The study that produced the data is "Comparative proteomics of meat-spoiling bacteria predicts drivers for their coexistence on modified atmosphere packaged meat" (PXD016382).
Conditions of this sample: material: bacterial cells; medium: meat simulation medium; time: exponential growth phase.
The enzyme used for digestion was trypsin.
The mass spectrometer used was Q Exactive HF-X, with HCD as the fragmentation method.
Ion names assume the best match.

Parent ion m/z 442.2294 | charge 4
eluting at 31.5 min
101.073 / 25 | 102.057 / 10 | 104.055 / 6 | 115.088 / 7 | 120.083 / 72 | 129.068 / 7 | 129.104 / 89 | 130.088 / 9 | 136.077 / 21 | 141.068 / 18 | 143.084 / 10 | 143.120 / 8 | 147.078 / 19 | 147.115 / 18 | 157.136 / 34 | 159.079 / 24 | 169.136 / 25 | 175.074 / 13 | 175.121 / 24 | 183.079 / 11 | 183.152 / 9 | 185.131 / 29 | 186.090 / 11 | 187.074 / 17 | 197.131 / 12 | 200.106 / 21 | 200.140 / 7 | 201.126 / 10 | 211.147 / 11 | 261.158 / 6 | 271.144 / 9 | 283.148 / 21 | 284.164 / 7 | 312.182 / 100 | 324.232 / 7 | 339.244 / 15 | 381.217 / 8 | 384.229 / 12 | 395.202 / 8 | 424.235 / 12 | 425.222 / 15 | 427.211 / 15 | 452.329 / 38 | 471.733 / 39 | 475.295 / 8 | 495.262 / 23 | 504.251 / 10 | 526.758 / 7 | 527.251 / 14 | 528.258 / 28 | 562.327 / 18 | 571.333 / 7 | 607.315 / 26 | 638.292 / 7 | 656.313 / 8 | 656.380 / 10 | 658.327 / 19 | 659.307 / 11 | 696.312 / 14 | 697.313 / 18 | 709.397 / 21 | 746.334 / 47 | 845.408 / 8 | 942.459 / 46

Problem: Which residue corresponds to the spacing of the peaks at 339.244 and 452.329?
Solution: Gap: 113.085 | Match: leucine or isoleucine (L/I) | Residue mass: 113.084

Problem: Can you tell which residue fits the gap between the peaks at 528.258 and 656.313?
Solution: Difference 128.055, in line with glutamine (Q) (residue mass 128.059).

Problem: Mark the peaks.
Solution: y1 +R (175.121); y2 +H (312.182); y3 +N[+0.9840] (427.211); y4 +T (528.258); y5 +Q (656.313); b3 +KPI (339.244); b4 +L (452.329); imm(Q) (101.073); imm(E) (102.057)

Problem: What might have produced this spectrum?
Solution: KPILPTDDETQTN[+0.9840]HR
Confidence in the match: 99%

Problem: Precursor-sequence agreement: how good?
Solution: The computed m/z is 442.2233; the error is therefore +13.7 ppm.